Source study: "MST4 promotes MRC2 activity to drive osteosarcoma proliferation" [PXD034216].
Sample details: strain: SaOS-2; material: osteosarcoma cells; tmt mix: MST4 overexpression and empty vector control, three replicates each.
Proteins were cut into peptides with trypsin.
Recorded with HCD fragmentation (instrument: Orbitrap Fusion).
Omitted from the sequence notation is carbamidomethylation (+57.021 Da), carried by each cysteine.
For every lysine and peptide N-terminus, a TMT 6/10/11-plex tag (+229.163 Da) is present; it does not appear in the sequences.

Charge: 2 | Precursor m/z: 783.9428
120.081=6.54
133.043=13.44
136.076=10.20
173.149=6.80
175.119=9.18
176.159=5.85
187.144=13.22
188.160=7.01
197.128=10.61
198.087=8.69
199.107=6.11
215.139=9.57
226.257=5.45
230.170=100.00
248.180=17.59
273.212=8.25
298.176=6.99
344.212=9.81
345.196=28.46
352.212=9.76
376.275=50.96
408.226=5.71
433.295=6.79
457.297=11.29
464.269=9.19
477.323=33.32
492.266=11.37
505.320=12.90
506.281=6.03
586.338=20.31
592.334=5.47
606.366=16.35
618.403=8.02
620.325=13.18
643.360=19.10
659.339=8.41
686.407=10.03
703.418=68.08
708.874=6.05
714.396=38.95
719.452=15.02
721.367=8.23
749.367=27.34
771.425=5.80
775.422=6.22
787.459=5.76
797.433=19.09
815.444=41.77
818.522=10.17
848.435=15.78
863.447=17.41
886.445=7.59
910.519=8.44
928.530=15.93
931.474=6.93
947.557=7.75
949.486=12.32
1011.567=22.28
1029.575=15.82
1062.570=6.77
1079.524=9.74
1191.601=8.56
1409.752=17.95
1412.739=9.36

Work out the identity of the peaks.
230.170 [cleaved tag] | 376.275 [y1] | 345.196 [b1] | 749.367 [b4] | 848.435 [b5] | 719.452 [y4] | 620.325 [b3] | 505.320 [y2] | 949.486 [b6] | 492.266 [b2] | 818.522 [y5] | 464.269 [a2] | 1191.601 [b8] | 618.403 [y3] | 947.557 [y6] | 931.474 [b6-H2O] | 1062.570 [b7] | 120.081 [imm. F] | 775.422 [precursor-NH3++] | 592.334 [a3]

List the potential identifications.
DFQEVTLEK (secure)

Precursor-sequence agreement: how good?
Theoretical m/z 783.9426; mass error +0.2 ppm.

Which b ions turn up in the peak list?
b1, b2, b3, b4, b5, b6, b7 and b8.